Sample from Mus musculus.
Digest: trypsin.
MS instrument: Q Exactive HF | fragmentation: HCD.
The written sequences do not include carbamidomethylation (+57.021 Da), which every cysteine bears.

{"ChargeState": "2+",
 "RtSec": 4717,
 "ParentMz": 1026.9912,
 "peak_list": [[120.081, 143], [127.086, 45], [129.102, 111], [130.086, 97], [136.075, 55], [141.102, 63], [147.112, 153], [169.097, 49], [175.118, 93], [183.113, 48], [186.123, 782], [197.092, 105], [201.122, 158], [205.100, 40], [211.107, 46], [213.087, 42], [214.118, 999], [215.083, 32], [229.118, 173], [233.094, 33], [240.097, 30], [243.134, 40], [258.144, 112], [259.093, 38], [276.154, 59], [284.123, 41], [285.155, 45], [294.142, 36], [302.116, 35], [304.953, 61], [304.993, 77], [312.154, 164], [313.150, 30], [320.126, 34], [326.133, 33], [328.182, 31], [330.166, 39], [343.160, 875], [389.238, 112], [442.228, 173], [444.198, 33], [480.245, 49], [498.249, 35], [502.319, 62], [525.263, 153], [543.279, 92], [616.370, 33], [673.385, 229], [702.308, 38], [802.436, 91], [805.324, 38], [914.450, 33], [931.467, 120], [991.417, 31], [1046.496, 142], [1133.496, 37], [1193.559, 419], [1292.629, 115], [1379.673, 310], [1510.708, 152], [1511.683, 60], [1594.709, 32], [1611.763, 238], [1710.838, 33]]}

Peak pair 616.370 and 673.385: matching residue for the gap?
The match is glycine (G): gap 57.015, residue mass 57.021.

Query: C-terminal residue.
Lysine [K].

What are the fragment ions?
147.11 = y1; 276.15 = y2; 389.24 = y3; 502.32 = y4; 616.37 = y5; 673.39 = y6; 802.44 = y7; 931.47 = y8; 1046.50 = y9; 1193.56 = y10; 1292.63 = y11; 1379.67 = y12; 1510.71 = y13; 1611.76 = y14; 1710.84 = y15; 214.12 = b2; 343.16 = b3; 442.23 = b4; 543.28 = b5; 129.10 = y1-H2O; 130.09 = y1-NH3; 258.14 = y2-H2O; 914.45 = y8-NH3; 1594.71 = y14-NH3; 197.09 = b2-NH3; 326.13 = b3-NH3; 525.26 = b5-H2O; 186.12 = a2; 183.11 = internal VT-H2O; 201.12 = internal VT; 205.10 = internal TM-CO; 211.11 = internal VE-H2O; 215.08 = internal TM-H2O; 229.12 = internal VE; 233.09 = internal TM; 243.13 = internal LE; 259.09 = internal EE; 285.16 = internal GNL; 302.12 = internal TMS-H2O; 312.15 = internal EVT-H2O; 320.13 = internal TMS; 330.17 = internal EVT; 120.08 = imm(F)

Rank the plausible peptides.
NVEVTMSVFDEEGNLLEK (99%)

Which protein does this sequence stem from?
Dedicator of cytokinesis protein 5 (Dock5, B2RY04), residues 465 to 482.

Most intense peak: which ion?
It is b2 at m/z 214.118: the first 2 residues (NV), charge 1+.